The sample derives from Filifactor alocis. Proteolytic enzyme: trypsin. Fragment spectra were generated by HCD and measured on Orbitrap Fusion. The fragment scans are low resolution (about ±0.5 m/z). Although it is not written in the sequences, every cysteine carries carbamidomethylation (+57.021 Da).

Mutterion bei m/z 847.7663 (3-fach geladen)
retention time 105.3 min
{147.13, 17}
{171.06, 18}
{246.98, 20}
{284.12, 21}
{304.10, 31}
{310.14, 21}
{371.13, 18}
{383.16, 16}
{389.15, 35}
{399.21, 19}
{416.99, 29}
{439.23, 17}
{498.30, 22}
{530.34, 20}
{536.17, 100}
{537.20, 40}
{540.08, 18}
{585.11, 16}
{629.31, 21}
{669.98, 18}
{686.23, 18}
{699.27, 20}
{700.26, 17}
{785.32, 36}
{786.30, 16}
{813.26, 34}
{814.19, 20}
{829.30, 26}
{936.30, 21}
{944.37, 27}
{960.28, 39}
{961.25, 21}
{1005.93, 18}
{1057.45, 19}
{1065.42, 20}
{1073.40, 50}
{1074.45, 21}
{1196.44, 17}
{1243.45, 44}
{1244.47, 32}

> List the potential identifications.
MDGLLVGVVANTQGLLM(ox)NYPEYK
P(correct): 99%

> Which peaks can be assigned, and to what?
y4 at 536.17, y8 at 1073.40, y10 at 1243.45, y4+i at 537.20, y7 at 960.28, b8 at 785.32, y6 at 813.26, y10+i at 1244.47, b3 at 304.10, b4 at 416.99, y14^2 at 829.30, y7+i at 961.25, y8+i at 1074.45, y2 at 310.14, b6 at 629.31, y6+i at 814.19, y5 at 699.27, b2 at 246.98, b7 or y11^2 at 686.23, y1 at 147.13, y3 at 439.23, b8+i at 786.30

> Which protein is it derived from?
Glutaconyl-CoA decarboxylase subunit alpha (gcdA, D6GTN3), residues 354 to 376.

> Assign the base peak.
You are looking at y4 at m/z 536.17, which corresponds to the last 4 residues (PEYK), charge 1+.

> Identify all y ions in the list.
y1, y2, y3, y4, y5, y6, y7, y8, y10 and y14.

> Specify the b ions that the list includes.
b2, b3, b4, b6 and b8.